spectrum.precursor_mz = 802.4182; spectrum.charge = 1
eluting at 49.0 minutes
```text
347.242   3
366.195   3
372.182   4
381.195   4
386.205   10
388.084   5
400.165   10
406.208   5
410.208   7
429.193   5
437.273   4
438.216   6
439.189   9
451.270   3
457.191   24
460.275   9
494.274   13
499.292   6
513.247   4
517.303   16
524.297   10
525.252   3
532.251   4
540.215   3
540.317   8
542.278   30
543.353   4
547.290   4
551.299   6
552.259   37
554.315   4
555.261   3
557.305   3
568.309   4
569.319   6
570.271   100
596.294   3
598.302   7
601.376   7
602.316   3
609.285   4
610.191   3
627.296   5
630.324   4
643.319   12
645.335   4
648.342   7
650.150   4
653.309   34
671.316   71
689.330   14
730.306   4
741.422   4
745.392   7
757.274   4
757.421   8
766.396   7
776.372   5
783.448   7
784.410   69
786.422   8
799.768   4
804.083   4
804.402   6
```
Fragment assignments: 460.28 y5, 517.30 y6, 648.34 y7, 745.39 y8, 400.17 b5, 457.19 b6, 570.27 b7, 671.32 b8, 499.29 y6-H2O, 630.32 y7-H2O, 552.26 b7-H2O, 653.31 b8-H2O, 429.19 a6, 542.28 a7, 643.32 a8, 784.41 precursor-H2O, 513.25 internal-PMGGGL
Top hit: GPMGGGLTL
Confidence: 99%
Modified residues: none
Error: +6.8 ppm
Matched intensity: 64%
Backbone bonds with an ion: 8 of 8
Protein's organism: Homo sapiens
Neutral mass: 801.411 Da
Residues the ladder does not order: none

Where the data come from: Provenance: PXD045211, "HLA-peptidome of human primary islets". Sampled organism(s): Homo sapiens. Islets lysed by bead beating in IGEPAL buffer; HLA-I complexes immunoprecipitated with W6/32 beads, peptides acid-eluted, 5 kDa filtered, C18 cleaned; nanoElute Aurora C18 60 min gradient on timsTOF SCP, DDA-PASEF. Sample conditions: material: pancreatic islets; clinical group: non-diabetic donor; treatment: none (untreated); extract: HLA class I-bound peptides (W6/32 immunoprecipitation). No digest: the peptides were measured without adding a protease. MS used: timsTOF SCP.